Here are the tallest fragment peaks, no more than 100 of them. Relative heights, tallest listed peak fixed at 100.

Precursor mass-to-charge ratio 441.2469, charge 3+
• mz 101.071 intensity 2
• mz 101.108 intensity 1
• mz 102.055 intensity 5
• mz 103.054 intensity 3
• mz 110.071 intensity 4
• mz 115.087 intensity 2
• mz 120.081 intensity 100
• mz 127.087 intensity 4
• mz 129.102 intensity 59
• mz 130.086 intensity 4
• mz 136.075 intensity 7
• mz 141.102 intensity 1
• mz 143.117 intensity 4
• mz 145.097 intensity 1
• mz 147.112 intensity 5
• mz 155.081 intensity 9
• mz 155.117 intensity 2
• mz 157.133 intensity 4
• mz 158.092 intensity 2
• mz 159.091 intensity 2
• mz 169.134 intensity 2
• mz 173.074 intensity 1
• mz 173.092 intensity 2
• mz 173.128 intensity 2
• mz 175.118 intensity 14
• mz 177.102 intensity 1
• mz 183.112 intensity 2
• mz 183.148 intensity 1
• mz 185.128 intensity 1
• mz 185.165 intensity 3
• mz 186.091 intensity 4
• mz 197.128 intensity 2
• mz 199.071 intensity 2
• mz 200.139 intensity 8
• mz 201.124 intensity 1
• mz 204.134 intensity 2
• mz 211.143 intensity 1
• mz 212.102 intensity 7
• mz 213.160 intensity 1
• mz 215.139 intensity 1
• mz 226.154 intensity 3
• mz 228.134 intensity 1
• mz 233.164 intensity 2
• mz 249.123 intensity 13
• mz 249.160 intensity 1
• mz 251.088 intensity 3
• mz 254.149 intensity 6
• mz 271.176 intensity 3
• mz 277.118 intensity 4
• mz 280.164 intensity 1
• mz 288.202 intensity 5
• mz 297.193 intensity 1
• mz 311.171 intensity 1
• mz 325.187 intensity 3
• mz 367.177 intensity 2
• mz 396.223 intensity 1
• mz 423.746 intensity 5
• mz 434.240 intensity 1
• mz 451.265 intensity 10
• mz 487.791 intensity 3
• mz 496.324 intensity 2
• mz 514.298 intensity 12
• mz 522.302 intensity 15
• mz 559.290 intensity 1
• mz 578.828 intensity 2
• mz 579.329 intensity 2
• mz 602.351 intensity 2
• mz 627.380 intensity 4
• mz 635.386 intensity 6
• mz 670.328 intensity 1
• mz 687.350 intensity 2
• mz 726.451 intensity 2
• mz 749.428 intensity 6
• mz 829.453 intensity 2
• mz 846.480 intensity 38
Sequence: FEAKPNIAYLR, probability 0.99
Modifications: none; Precursor error: -0.1 ppm; Matched intensity: 62%; Protein match: Casein kinase I (PTTT1_LOCUS18465, A0A8J9X3Z2); Organism: Phaeodactylum tricornutum; Order taken from the database: F1-E2
Ions assigned: 175.118: y1; 288.202: y2; 451.265: y3; 522.302: y4; 635.386: y5; 749.428: y6; 846.480: y7; 423.746: y7++; 487.791: y8++; 277.118: b2; 687.350: b6; 158.092: y1-NH3; 271.176: y2-NH3; 434.240: y3-NH3; 829.453: y7-NH3; 578.828: y10-H2O++; 249.123: a2; 157.133: int IA-CO; 185.128: int IA; 200.139: int AK; 212.102: int PN; 226.154: int KP; 228.134: int NI; 297.193: int AKP; 325.187: int PNI; 396.223: int PNIA; 559.290: int PNIAY; 101.108: imm(K); 102.055: imm(E); 120.081: imm(F); 136.075: imm(Y); 579.329: y10-H2O++ isotope

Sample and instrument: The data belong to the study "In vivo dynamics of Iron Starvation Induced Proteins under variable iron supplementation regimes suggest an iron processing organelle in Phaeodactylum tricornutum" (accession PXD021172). Organism(s): Phaeodactylum tricornutum. The sample: material: cells. Protein digestion was performed with trypsin. Instrument: Q Exactive Plus.